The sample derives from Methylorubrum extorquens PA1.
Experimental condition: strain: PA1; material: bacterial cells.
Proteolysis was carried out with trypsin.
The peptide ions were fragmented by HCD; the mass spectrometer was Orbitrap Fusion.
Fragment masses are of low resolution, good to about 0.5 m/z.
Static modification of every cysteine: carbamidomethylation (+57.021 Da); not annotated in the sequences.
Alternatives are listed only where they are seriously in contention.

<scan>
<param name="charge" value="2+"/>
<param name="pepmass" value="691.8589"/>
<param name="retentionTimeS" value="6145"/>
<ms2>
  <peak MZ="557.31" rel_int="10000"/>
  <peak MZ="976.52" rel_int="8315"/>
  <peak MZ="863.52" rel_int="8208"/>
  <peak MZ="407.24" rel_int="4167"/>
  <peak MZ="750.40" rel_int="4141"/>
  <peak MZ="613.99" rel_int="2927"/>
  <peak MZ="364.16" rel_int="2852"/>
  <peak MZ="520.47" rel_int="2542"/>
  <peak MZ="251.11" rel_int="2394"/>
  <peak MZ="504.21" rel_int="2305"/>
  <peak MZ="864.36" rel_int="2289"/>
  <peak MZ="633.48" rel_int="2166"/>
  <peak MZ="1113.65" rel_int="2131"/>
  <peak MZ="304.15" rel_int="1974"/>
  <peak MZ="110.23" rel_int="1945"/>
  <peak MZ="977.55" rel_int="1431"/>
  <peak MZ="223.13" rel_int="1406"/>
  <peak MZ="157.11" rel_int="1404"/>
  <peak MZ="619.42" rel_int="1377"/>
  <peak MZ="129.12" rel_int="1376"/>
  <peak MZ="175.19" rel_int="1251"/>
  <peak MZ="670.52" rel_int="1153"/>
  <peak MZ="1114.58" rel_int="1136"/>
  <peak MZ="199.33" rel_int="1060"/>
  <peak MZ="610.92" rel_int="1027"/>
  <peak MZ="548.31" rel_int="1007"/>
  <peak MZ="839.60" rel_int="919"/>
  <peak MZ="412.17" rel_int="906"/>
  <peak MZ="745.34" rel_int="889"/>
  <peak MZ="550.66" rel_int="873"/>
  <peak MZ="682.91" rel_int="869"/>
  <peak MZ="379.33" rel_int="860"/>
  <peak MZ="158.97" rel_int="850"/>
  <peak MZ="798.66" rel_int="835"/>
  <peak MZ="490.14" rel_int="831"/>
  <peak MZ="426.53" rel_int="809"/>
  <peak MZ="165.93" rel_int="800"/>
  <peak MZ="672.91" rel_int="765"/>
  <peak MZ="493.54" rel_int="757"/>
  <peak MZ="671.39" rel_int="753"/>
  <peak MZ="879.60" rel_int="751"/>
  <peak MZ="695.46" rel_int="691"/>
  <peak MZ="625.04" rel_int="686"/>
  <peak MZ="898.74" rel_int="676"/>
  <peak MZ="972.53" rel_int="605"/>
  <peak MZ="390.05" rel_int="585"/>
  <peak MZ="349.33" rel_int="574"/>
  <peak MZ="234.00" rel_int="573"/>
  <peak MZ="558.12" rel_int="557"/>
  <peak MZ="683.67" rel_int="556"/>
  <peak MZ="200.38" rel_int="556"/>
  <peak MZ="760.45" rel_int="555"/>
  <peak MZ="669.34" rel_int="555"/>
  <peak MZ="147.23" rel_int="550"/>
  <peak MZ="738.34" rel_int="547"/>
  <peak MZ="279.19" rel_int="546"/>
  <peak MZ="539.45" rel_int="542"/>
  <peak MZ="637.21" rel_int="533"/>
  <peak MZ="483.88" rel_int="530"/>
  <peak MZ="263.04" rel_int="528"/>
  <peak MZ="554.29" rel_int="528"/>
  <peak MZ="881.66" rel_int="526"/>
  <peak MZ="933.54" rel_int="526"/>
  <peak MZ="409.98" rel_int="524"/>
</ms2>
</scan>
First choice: (carb)-IIHLLMDAEER (0.90)
Elemental formula: C59H99N17O19S
Theoretical neutral mass: 1381.7024 Da
Error: +0.6 ppm
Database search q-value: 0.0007
Protein match: Formylmethanofuran dehydrogenase subunit A (Mext_1826, A0ABF7PFH0)
Protein positions: 390-400
Protein's organism: Methylorubrum extorquens
Residues whose order the peaks leave open: A8-E9
Peak labels: immonium H at 110.23, a1+ at 129.12, b1+ at 157.11, y1+ at 175.19, y2+ at 304.15, a3+ at 379.33, b3+ at 407.24, y4+ at 504.21, b4+ at 520.47, y9++ at 557.31, y10++ at 613.99, y5+ at 619.42, b5+ at 633.48, precursor-H2O++ at 682.91, y6+ at 750.40, y7+ at 863.52, y7+ M+1 at 864.36, b7+ at 879.60, y8+ at 976.52, y8+ M+1 at 977.55, y9+ at 1113.65, y9+ M+1 at 1114.58